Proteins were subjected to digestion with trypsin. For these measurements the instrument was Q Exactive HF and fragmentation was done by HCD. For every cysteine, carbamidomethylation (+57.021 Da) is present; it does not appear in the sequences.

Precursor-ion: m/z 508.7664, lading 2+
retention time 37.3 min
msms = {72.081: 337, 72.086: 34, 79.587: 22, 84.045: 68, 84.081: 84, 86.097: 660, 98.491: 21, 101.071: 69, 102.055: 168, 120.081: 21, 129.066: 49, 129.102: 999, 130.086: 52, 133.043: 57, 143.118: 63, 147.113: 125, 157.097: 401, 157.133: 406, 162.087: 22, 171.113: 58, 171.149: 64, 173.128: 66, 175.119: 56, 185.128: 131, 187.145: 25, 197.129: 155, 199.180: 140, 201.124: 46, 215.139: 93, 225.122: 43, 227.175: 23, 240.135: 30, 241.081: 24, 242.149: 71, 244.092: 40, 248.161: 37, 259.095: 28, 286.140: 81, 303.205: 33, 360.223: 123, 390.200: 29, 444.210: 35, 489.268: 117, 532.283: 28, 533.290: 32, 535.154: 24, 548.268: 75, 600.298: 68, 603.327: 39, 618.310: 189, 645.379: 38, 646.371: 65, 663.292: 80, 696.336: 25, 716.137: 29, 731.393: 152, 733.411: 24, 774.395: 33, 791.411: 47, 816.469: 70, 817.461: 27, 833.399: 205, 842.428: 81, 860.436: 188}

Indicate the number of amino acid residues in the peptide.
A total of 10 residues.

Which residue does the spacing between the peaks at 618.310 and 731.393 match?
Difference 113.083, in line with leucine or isoleucine (L/I) (residue mass 113.084).

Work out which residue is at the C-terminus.
K = lysine.

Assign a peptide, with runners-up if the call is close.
{"GVEIEEGGVK": "99%"}

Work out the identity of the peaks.
a2 at 129.102, imm. L/I at 86.097, b2 at 157.097, imm. V at 72.081, y6 at 618.310, y8 at 860.436, imm. E at 102.055, y7 at 731.393, y1 at 147.113, y4 at 360.223, y5 at 489.268, imm. K-NH3 at 84.081, y8-H2O at 842.428, b3 at 286.140, y6-H2O at 600.298, imm. E-H2O at 84.045, y1-NH3 at 130.086, int EGG at 244.092, y3 at 303.205, int EE at 259.095, int EE-H2O at 241.081

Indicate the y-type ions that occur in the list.
y1, y3, y4, y5, y6, y7 and y8.

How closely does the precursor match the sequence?
Using the theoretical m/z of 508.7666, one obtains an error of -0.3 ppm.